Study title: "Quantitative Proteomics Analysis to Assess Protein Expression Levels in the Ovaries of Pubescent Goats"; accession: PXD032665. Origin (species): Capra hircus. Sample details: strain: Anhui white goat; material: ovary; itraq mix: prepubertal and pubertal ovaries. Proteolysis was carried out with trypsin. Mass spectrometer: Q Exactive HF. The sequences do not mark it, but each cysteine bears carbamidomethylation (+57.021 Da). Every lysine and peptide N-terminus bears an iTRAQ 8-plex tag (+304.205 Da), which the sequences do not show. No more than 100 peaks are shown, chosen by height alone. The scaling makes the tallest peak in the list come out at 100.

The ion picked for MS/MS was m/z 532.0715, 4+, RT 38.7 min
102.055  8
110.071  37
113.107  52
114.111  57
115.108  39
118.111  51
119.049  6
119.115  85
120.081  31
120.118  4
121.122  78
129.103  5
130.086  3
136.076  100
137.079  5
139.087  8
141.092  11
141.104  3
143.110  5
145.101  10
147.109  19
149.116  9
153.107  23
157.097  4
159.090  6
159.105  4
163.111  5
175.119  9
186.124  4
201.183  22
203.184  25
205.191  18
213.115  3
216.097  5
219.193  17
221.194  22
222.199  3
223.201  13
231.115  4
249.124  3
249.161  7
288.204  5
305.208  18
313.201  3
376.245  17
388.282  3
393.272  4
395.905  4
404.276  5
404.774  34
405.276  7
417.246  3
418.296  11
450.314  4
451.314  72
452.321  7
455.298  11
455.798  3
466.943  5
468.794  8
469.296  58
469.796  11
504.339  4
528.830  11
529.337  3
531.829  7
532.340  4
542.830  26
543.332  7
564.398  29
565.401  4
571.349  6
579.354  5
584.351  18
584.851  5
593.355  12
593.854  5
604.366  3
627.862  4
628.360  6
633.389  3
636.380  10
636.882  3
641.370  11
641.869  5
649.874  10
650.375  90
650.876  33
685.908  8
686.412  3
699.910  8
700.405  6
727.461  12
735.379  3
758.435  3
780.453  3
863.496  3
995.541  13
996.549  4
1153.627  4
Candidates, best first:
1. AKEFTNVYIK, probability 99%
Chemical formula: C78[13C]21H161N22[15N]3O25
Monoisotopic mass: 2124.2711 Da
Precursor mass error: -6.7 ppm
Intensity explained: 64%
Bond coverage: 9 of 9
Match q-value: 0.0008
Stretches of unproven order: none
Marked peaks: Imm-E = 102.055, reporter ion = 113.107, reporter ion = 114.111, reporter ion = 115.108, reporter ion = 118.111, reporter ion = 119.115, reporter ion = 120.118, reporter ion = 121.122, Imm-Y = 136.076, Imm-Y isotope = 137.079, internal-TN = 216.097, whole tag = 305.208, b1 = 376.245, b2++ = 404.774, b2++ isotope = 405.276, y1 = 451.314, y1 isotope = 452.321, b3++ = 469.296, b3++ isotope = 469.796, b4++ = 542.830, b4++ isotope = 543.332, y2 = 564.398, y2 isotope = 565.401, b5-H2O++ = 584.351, b5-H2O++ isotope = 584.851, b5++ = 593.355, b5++ isotope = 593.854, b6-H2O++ = 641.370, b6-H2O++ isotope = 641.869, b6++ = 650.375, b6++ isotope = 650.876, b7++ = 699.910, y3 = 727.461